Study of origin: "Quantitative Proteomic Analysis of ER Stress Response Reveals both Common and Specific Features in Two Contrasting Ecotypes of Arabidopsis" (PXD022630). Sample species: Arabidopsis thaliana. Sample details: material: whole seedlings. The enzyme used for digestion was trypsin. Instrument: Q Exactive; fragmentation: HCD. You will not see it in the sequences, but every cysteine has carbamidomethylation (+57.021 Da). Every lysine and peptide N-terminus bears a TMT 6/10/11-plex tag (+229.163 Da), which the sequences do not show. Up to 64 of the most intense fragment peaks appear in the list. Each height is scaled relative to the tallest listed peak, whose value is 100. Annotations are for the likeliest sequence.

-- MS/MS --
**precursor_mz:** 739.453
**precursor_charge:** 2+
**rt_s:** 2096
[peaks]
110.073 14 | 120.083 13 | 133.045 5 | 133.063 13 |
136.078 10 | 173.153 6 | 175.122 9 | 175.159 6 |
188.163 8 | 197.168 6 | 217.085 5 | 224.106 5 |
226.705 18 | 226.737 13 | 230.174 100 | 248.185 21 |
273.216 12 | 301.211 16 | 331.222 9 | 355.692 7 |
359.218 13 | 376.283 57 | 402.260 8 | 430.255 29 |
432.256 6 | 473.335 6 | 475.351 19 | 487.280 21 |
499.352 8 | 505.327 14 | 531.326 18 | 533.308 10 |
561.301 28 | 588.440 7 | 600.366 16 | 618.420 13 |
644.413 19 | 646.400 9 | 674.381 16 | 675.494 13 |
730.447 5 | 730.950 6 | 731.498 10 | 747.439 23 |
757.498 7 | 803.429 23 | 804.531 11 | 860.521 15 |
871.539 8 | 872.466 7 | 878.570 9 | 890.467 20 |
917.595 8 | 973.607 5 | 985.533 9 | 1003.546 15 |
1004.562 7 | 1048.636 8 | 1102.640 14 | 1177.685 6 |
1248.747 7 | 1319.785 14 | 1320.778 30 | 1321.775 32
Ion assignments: 230.174 -> cleaved tag, 273.216 -> a1, 301.211 -> b1, 376.283 -> y1, 402.260 -> a2, 430.255 -> b2, 475.351 -> y2, 533.308 -> a3, 561.301 -> b3, 588.440 -> y3, 674.381 -> b4, 730.447 -> p-H2O++, 730.950 -> p-NH3++, 803.429 -> b5, 804.531 -> y5, 872.466 -> b6-H2O, 890.467 -> b6, 917.595 -> y6, 985.533 -> b7-H2O, 1003.546 -> b7, 1004.562 -> b7 13C, 1048.636 -> y7, 1102.640 -> b8, 1177.685 -> y8
Proposed peptide: AEMIESLVK
Conf.: very strong
Molecular formula: C60[13C]8H118N12[15N]2O19S
Theoretical neutral mass: 1476.8627 Da
Matched intensity: 48%
Backbone bonds with an ion: 8 of 8
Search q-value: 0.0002
Observed mass: 1476.891 Da